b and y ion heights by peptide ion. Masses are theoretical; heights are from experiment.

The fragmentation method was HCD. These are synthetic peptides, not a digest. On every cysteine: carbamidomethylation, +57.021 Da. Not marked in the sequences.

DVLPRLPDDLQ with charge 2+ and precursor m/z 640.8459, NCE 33
147.076	100	y(1)
215.103	70	b(2)
260.160	11	y(2)
328.187	7	b(3)
477.256	6	y(8) 2+
533.798	3	y(9) 2+
581.341	7	b(5)
587.267	7	y(5)
700.351	2	y(6)
856.452	3	y(7)
906.504	8	b(8)
953.505	75	y(8)
1021.531	63	b(9)
1066.589	10	y(9)
1134.615	21	b(10)

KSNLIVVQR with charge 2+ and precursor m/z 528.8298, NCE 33
175.119	16	y(1)
216.134	8	b(2)
303.178	7	y(2)
330.177	4	b(3)
402.246	18	y(3)
443.261	8	b(4)
501.314	62	y(4)
556.345	7	b(5)
614.398	73	y(5)
655.414	4	b(6)
727.482	28	y(6)
754.482	2	b(7)
841.525	50	y(7)
928.557	100	y(8)

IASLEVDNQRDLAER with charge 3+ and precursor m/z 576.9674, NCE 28
175.119	4	y(1)
185.128	20	b(2)
272.160	5	b(3)
488.283	4	y(4)
501.260	10	y(8) 2+
558.773	6	y(9) 2+
608.307	19	y(10) 2+
672.829	36	y(11) 2+
729.371	17	y(12) 2+
772.887	100	y(13) 2+
777.892	1	b(14) 2+
808.405	46	y(14) 2+

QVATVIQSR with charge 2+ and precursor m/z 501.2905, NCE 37
175.119	12	y(1)
228.134	7	b(2)
262.151	7	y(2)
299.171	3	b(3)
390.210	19	y(3)
437.261	2	y(8) 2+
503.294	55	y(4)
602.362	34	y(5)
703.410	37	y(6)
774.447	100	y(7)
873.515	9	y(8)

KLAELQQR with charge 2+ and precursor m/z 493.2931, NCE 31
175.119	17	y(1)
242.186	11	b(2)
303.178	4	y(2)
313.223	4	b(3)
429.246	2	y(7) 2+
431.236	10	y(3)
544.320	15	y(4)
673.363	18	y(5)
744.400	100	y(6)
811.467	2	b(7)
857.484	60	y(7)

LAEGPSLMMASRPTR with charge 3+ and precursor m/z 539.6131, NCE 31
175.119	6	y(1)
185.128	26	b(2)
314.171	2	b(3)
371.193	1	b(4)
373.219	4	y(3)
409.719	2	y(7) 2+
475.239	15	y(8) 2+
531.781	9	y(9) 2+
575.297	8	y(10) 2+
623.823	32	y(11) 2+
652.334	90	y(12) 2+
716.855	100	y(13) 2+
752.374	55	y(14) 2+
949.471	2	y(8)

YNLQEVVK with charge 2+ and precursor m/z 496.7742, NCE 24
147.113	29	y(1)
246.181	17	y(2)
278.114	83	b(2)
345.250	8	y(3)
358.221	6	y(6) 2+
391.198	15	b(3)
415.243	3	y(7) 2+
474.292	25	y(4)
519.256	2	b(4)
602.351	39	y(5)
648.299	2	b(5)
715.435	100	y(6)
747.367	2	b(6)
829.478	41	y(7)
846.436	2	b(7)

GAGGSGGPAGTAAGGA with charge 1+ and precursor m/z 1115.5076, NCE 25
346.172	2	y(5)
444.184	3	b(7)
447.220	2	y(6)
504.241	10	y(7)
541.237	9	b(8)
575.278	1	y(8)
612.274	49	b(9)
669.295	26	b(10)
672.331	100	y(9)
729.353	47	y(10)
770.343	34	b(11)
786.374	38	y(11)
841.380	53	b(12)
873.406	14	y(12)
912.417	97	b(13)
930.428	14	y(13)
969.438	41	b(14)
987.449	48	y(14)
1026.460	24	b(15)
1058.486	2	y(15)

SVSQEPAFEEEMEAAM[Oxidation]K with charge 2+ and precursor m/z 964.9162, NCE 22
147.113	2	y(1)
187.108	6	b(2)
274.140	1	b(3)
294.148	4	y(2)
365.185	6	y(3)
402.198	6	b(4)
436.222	7	y(4)
531.241	45	b(5)
565.265	4	y(5)
628.294	1	b(6)
696.305	4	y(6)
699.331	4	b(7)
699.799	18	y(12) 2+
764.321	4	y(13) 2+
825.348	5	y(7)
828.350	8	y(14) 2+
846.399	6	b(8)
871.866	37	y(15) 2+
921.400	1	y(16) 2+
954.391	8	y(8)
975.442	3	b(9)
1083.433	13	y(9)
1104.484	2	b(10)
1230.502	10	y(10)
1301.539	3	y(11)
1364.568	1	b(12)
1398.592	100	y(12)
1493.610	2	b(13)
1527.634	13	y(13)
1635.684	1	b(15)
1655.693	1	y(14)
1742.725	2	y(15)

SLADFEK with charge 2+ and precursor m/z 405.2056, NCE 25
147.113	3	y(1)
201.123	21	b(2)
272.160	1	b(3)
276.155	3	y(2)
361.690	3	y(6) 2+
423.224	9	y(3)
538.251	9	y(4)
609.288	100	y(5)
722.372	3	y(6)

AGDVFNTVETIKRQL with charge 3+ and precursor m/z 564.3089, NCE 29
129.066	12	b(2)
132.102	2	y(1)
244.093	42	b(3)
343.161	6	b(4)
379.748	1	y(6) 2+
416.262	6	y(3)
444.269	1	y(7) 2+
490.230	2	b(5)
493.803	5	y(8) 2+
544.327	13	y(9) 2+
601.349	38	y(10) 2+
674.883	100	y(11) 2+
724.417	20	y(12) 2+
758.488	7	y(6)
781.930	19	y(13) 2+
810.441	22	y(14) 2+
887.531	11	y(7)
986.599	5	y(8)
1087.647	3	y(9)
1201.690	2	y(10)

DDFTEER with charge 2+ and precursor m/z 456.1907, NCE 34
175.119	33	y(1)
231.061	25	b(2)
267.630	2	y(4) 2+
304.162	47	y(2)
433.204	42	y(3)
534.252	100	y(4)
681.320	59	y(5)
796.347	3	y(6)

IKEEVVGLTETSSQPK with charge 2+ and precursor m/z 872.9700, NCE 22
242.186	21	b(2)
244.166	42	y(2)
371.229	13	b(3)
372.224	9	y(3)
459.256	5	y(4)
500.271	13	b(4)
599.340	34	b(5)
647.336	8	y(6)
698.408	63	b(6)
755.430	13	b(7)
776.378	16	y(7)
816.428	26	y(15) 2+
868.514	31	b(8)
877.426	50	y(8)
969.562	7	b(9)
990.510	17	y(9)
1047.532	100	y(10)
1146.600	64	y(11)
1245.668	19	y(12)
1374.711	13	y(13)
1501.774	15	b(14)
1503.754	26	y(14)

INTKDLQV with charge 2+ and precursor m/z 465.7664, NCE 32
118.086	34	y(1)
228.134	54	b(2)
246.145	29	y(2)
343.198	9	b(6) 2+
457.277	100	b(4)
572.304	77	b(5)
685.388	31	b(6)
813.446	9	b(7)
817.441	94	y(7)